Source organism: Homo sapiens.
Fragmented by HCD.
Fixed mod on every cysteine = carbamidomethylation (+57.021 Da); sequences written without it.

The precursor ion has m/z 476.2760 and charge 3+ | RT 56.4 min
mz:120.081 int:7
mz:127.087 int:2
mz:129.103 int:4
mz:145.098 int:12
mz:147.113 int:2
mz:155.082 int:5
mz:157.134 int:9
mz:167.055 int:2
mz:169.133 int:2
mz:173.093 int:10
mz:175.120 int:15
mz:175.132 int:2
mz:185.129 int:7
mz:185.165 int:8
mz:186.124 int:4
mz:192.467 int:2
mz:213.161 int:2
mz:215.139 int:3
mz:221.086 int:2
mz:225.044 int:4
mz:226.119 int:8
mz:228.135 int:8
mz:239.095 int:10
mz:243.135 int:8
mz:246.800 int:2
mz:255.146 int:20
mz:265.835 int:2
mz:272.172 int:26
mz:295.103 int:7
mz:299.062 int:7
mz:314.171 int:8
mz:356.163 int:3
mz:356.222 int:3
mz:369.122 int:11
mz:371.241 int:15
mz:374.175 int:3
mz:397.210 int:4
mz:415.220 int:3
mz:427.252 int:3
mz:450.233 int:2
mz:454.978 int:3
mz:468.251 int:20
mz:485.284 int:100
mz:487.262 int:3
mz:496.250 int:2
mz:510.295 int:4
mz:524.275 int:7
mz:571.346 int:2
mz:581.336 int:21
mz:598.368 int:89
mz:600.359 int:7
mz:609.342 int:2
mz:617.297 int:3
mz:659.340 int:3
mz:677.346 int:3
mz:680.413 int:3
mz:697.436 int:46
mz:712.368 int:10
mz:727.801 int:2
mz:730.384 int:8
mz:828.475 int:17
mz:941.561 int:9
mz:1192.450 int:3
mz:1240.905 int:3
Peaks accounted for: 175.120 -> y1, 272.172 -> y2, 371.241 -> y3, 186.124 -> y3^2, 485.284 -> y4, 598.368 -> y5, 697.436 -> y6, 828.475 -> y7, 941.561 -> y8, 173.093 -> b2, 730.384 -> b7, 255.146 -> y2-17, 680.413 -> y6-17, 155.082 -> b2-18, 226.119 -> b3-18, 468.251 -> b5-18, 581.336 -> b6-18, 712.368 -> b7-18, 145.098 -> a2, 157.134 -> internal-AL-28, 185.129 -> internal-AL, 185.165 -> internal-VL-28, 213.161 -> internal-VL, 215.139 -> internal-LE-28, 228.135 -> internal-LN, 243.135 -> internal-LE, 314.171 -> internal-ALE, 356.163 -> internal-ELM-18, 356.222 -> internal-LEL, 374.175 -> internal-ELM, 415.220 -> internal-TALE, 487.262 -> internal-LELM
Candidate: ATALELMVLNVPR
Estimated probability: 0.99
Close rivals: n/a
Elemental formula: C63H111N17O18S
Calculated mass: 1425.8014 Da
Error: +3.4 ppm
Bond coverage: 9 of 12
From protein: Coagulation factor VII (F7, P08709)
Protein positions: 352-364
Species: Homo sapiens